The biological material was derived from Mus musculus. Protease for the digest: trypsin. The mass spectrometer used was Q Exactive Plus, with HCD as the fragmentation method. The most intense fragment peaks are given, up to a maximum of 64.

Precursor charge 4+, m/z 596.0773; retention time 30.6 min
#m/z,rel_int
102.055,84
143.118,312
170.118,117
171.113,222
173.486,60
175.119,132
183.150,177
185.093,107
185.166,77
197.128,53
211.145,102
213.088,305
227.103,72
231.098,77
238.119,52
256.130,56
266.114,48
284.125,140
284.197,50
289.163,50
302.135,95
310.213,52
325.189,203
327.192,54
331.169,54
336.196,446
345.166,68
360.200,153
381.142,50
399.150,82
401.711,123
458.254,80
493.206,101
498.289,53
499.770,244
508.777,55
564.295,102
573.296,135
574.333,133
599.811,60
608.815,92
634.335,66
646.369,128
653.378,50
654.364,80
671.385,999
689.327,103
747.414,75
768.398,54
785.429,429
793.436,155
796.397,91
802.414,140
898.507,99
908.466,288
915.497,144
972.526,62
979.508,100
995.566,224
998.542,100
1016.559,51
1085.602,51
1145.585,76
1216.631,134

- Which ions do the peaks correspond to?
  y1 +R at 175.119 | y2 +N at 289.163 | y3 +A at 360.200 | y4 +K(+86.04) at 574.333 | y5 +P at 671.385 | y5(2+) at 336.196 | y6 +N at 785.429 | y7 +L at 898.507 | y8 +P at 995.566 | y8(2+) at 498.289 | b2 +VA at 171.113 | b9 at 972.526 | b10 +L at 1085.602 | y5-NH3 at 654.364 | y6-NH3 at 768.398 | a2 at 143.118 | int. PL-CO at 183.150 | int. PV at 197.128 | int. PL at 211.145 | int. TE-H2O at 213.088 | int. PE at 227.103 | int. TE at 231.098 | int. TEA-H2O at 284.125 | int. TEA at 302.135 | int. PVL at 310.213 | int. PLN at 325.189 | int. PEEH at 493.206 | int. PEEHPV at 689.327 | imm. E at 102.055

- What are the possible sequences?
  VAPEEHPVLLTEAPLNPK(+86.04)ANR
Confidence: good